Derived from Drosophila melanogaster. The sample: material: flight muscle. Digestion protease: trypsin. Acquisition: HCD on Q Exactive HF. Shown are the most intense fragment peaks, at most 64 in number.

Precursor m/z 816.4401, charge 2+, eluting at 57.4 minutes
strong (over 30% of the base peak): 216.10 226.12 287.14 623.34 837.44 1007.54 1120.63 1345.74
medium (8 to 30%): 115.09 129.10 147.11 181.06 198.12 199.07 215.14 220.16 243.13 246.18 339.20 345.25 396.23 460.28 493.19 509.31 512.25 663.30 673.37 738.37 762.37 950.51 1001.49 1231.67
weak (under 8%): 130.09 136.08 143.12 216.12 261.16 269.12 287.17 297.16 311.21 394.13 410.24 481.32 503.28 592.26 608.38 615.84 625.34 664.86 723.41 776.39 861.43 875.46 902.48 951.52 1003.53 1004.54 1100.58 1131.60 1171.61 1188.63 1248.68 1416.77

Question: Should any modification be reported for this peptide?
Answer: Nope.

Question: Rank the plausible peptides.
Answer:
#1 SQAPQIGIVDYDVVK - 99%

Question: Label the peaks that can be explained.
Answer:
y1-H2O: 129.10
y1-NH3: 130.09
imm. Y: 136.08
y1: 147.11
internal PQ-CO: 198.12
b2-NH3: 199.07
b2: 216.10
internal PQ: 226.12
y2: 246.18
b3-H2O: 269.12
b3: 287.14
internal QAP: 297.16
internal PQI: 339.20
y3: 345.25
internal DYD: 394.13
internal PQIG: 396.23
internal APQI: 410.24
y4: 460.28
internal VDYD: 493.19
internal PQIGI: 509.31
b5: 512.25
internal PQIGIV: 608.38
y11-H2O^2+: 615.84
y5: 623.34
b6: 625.34
y12-NH3^2+: 664.86
y12^2+: 673.37
y6: 738.37
y7: 837.44
y9: 1007.54
y10: 1120.63
y11-NH3: 1231.67
y11: 1248.68
y12: 1345.74
y13: 1416.77

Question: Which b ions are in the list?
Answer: b2, b3, b5 and b6.

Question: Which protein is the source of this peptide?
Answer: Uncharacterized protein, isoform C (BcDNA:RE30346, Q9VCD9), residues 35 to 49.

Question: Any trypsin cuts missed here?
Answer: There are none.